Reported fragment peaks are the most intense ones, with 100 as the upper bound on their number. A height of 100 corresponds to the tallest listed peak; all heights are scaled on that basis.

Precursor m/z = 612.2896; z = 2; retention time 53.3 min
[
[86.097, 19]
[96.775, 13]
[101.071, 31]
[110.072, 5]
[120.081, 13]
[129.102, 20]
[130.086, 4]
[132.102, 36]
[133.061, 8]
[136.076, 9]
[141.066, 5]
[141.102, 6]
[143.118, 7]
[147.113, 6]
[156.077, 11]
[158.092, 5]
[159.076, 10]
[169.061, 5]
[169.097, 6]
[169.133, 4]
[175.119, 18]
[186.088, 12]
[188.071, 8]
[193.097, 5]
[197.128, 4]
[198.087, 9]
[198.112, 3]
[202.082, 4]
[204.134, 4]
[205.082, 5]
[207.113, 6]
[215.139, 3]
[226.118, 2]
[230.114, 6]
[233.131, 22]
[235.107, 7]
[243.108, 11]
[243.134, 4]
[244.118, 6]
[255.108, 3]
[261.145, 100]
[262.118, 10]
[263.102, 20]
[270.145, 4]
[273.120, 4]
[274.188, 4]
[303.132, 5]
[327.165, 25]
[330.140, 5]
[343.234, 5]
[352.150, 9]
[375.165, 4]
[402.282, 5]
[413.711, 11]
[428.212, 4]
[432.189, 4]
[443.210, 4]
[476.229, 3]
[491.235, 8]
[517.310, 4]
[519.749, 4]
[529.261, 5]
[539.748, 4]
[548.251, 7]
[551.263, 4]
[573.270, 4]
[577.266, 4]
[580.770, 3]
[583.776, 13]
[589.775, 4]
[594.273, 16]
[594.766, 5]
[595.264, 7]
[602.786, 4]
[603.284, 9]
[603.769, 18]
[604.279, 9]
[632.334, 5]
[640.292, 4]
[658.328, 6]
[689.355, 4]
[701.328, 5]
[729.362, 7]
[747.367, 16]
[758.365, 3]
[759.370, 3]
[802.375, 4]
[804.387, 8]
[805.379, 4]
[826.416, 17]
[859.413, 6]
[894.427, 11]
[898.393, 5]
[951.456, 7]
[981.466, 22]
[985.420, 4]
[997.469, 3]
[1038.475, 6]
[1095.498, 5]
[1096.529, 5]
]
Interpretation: (cam)-ANSFDDDKVR (confidence 65%); ANSFD(cam)DDKVR (confidence 10%)
Ion assignments, taking the likeliest candidate: 101.07 -> a1, 981.47 -> y8, 175.12 -> y1, 603.77 -> precursor-17(2+), 747.37 -> y6, 120.08 -> immonium F, 894.43 -> y7, 243.11 -> b2, 603.28 -> precursor-18(2+), 491.24 -> y8(2+), 729.36 -> y6-18, 548.25 -> y9(2+), 402.28 -> y3, 330.14 -> b3, 632.33 -> y5, 158.09 -> y1-17, 1095.50 -> y9, 274.19 -> y2, 517.31 -> y4, 539.75 -> y9-17(2+)

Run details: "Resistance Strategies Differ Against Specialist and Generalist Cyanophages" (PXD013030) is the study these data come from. The sample was digested using trypsin. Run on Q Exactive, fragmented with HCD.